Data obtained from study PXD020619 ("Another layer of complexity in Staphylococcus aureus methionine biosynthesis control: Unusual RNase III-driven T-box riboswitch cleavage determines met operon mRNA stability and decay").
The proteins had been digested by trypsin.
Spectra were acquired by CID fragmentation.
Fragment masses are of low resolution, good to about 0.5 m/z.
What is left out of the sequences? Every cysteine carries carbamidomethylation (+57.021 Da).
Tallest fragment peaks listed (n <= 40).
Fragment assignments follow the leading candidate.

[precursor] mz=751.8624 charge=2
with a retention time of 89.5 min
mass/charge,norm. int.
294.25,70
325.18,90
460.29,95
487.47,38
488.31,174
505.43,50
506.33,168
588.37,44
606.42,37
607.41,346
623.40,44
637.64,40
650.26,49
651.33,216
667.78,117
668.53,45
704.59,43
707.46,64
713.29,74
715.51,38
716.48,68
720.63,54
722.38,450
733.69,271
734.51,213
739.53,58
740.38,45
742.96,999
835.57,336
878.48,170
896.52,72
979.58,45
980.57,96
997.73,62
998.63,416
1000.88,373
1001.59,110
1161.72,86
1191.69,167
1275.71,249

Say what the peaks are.
mz,ion
294.25,y2
506.33,y4
607.41,y5
722.38,y6
835.57,y7
998.63,y8
1161.72,y9
1275.71,y10
505.43,b4
896.52,b7
997.73,b8
325.18,b3-17
650.26,b5-18
651.33,b5-17
878.48,b7-18
979.58,b8-18
1191.69,b10-18
488.31,b4-17 or y4-18
980.57,b8-17 or y8-18
742.96,prec-18^2+

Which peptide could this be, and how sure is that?
QVNYYIDTPDFK
Confidence in the match: firm, 99%

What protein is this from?
Uncharacterized protein (NWMN_0874, A0A0H3K7V4), residues 34 to 45.

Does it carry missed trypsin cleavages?
Zero missed sites.

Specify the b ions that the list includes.
b4, b7 and b8.

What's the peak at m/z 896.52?
The identity of the m/z 896.52 peak is b7: the first 7 residues (QVNYYID), charge 1+.